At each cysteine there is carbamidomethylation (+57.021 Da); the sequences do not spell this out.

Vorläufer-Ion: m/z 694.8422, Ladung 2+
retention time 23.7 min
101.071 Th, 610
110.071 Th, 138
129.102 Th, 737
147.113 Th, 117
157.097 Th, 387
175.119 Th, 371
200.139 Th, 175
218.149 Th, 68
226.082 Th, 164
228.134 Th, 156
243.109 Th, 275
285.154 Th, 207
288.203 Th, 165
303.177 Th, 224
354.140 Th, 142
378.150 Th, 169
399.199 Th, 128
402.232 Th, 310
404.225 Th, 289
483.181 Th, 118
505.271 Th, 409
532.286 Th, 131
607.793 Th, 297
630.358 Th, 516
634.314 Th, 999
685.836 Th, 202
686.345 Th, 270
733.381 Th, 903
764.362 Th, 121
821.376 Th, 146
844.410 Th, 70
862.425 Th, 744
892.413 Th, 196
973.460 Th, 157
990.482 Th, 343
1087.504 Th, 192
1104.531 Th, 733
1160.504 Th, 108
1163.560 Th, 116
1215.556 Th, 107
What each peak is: 634.31 y6; 733.38 y7; 862.43 y8; 129.10 a2; 1104.53 y10; 101.07 Q immonium; 505.27 y5; 157.10 b2; 175.12 y1; 990.48 y9; 607.79 y11-H2O^2; 404.23 y4; 243.11 internal QN; 303.18 y3; 285.15 b3; 685.84 precursor-H2O^2; 1087.50 y10-NH3; 200.14 internal VQ-CO; 973.46 y9-NH3; 228.13 internal VQ; 399.20 b4; 1215.56 y11-NH3; 844.41 y8-H2O
Peptide candidates:
  GVQNQEVETTGAR (99%)
Modifications: none; Molecular formula: C55H93N19O23; Calculated monoisotopic mass: 1387.6692 Da; Precursor error: +0.5 ppm; Matched intensity: 74%; Protein: BTB/POZ domain-containing protein 8 (Btbd8, D3YUB6); Location: 670-682; Neutral mass: 1387.670 Da; Residues whose order the peaks leave open: G1-V2, G11-A12

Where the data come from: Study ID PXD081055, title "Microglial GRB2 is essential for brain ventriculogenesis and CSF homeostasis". Taxon: Mus musculus. Recorded for this sample: material: whole brain; genotype: microglia-specific Grb2 knockout (Cx3cr1-Cre Grb2 fl/fl); health: hydrocephalus. Protein cleavage by trypsin. Instrument and fragmentation method: Q Exactive Plus, HCD.